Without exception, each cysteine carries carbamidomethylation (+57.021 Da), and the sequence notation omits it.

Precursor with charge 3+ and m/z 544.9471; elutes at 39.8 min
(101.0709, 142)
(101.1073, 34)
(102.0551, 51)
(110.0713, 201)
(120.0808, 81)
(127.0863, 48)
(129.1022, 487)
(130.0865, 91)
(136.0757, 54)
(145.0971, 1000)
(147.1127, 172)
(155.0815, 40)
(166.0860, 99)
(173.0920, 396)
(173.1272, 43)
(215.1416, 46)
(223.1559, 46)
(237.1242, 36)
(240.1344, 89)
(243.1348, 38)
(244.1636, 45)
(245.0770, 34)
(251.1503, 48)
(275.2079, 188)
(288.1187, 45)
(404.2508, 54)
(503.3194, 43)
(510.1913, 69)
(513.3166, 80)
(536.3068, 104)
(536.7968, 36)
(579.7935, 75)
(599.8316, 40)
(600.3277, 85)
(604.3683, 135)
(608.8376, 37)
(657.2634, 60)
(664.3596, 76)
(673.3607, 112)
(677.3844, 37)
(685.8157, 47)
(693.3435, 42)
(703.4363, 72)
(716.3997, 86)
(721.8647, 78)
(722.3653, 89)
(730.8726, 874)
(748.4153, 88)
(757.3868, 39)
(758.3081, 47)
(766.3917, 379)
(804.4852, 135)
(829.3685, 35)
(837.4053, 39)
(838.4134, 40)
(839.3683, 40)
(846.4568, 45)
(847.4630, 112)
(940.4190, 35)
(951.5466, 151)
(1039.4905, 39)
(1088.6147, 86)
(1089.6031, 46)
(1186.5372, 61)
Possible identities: {"TADEQHFTVTVEKK": "99%"}
Calculated mass: 1631.8155 Da
Share of listed intensity explained: 76%
Cleavages seen: 13 of 13
From protein: Ribosome maturation factor RimP (rimP, A0A3E4IQB2)
Location: 109-122
Taxon: Bacteroides intestinalis
Measured neutral mass: 1631.819 Da
Annotated peaks:
101.0709,imm(Q)
101.1073,imm(K)
102.0551,imm(E)
110.0713,imm(H)
120.0808,imm(F)
129.1022,y1-H2O
130.0865,y1-NH3
145.0971,a2
147.1127,y1
155.0815,b2-H2O
173.0920,b2
245.0770,internal DE
275.2079,y2
288.1187,b3
404.2508,y3
503.3194,y4
510.1913,internal DEQH
599.8316,y10-H2O²⁺
600.3277,y10-NH3²⁺
604.3683,y5
608.8376,y10²⁺
664.3596,y11-H2O²⁺
673.3607,y11²⁺
703.4363,y6
721.8647,y12-H2O²⁺
722.3653,y12-NH3²⁺
730.8726,y12²⁺
757.3868,y13-H2O²⁺
766.3917,y13²⁺
804.4852,y7
951.5466,y8
1088.6147,y9

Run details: The protease here was trypsin. Measured on Orbitrap Exploris 480 (HCD).